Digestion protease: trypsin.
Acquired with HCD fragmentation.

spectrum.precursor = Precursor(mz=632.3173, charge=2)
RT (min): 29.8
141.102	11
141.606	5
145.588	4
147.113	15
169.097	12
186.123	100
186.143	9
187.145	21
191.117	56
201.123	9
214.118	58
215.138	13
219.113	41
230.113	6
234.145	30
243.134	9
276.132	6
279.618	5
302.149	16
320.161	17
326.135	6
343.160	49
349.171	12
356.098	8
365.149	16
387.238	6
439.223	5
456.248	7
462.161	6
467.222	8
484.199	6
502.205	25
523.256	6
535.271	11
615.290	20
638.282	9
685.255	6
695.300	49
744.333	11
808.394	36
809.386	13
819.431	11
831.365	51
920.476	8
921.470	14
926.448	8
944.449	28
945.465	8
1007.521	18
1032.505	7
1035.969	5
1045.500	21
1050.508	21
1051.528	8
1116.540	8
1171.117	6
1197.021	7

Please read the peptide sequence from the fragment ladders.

With a charge of 2+, the precursor at m/z 632.3173 amounts to 1262.620 Da as a neutral molecule.

y ions, from the C-terminus, starting at water plus a proton (19.018):
y1 147.113: +128.095 = K
y2 234.145: +87.032 = S
y3 349.171: +115.026 = D
y5 535.271: +186.100 = tentatively S + V, order unknown
y6 638.282: +103.011 = C
y7 695.300: +57.018 = G
y8 808.394: +113.094 = L/I
y9 921.470: +113.076 = L/I
y10 1050.508: +129.038 = E
From: last y ion; to: whole peptide (MH+); difference: 213.12 = tentatively G + R, or N + V, order unknown

b ions: N-terminus first, starting mass one proton (1.007):
b2 214.118: +213.111 = tentatively G + R, or N + V, order unknown
b3 343.160: +129.042 = E
b4 456.248: +113.088 = L/I

From these steps alone: [213.111]ELLGC[186.100]DSK. L stands for leucine or isoleucine, which have the same mass.

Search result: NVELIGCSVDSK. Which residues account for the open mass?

213.111 Da is NV, whose residues add up to 213.111.
186.100 Da is SV, whose residues add up to 186.100.
Total: 1262.618 Da calculated, 1262.620 Da from the precursor.

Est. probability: 0.99
Fragment annotation:
a2+ 186.123
b2+ 214.118
y7+ 695.300
b3+ 343.160
y8+ 808.394
y2+ 234.145
y10+ 1050.508
y1+ 147.113
y9+ 921.470
int(EL-CO) 215.138
y3+ 349.171
y5+ 535.271
y6+ 638.282
int(EL) 243.134
b4+ 456.248
y10-H2O+ 1032.505
b3-NH3+ 326.135
b4-NH3+ 439.223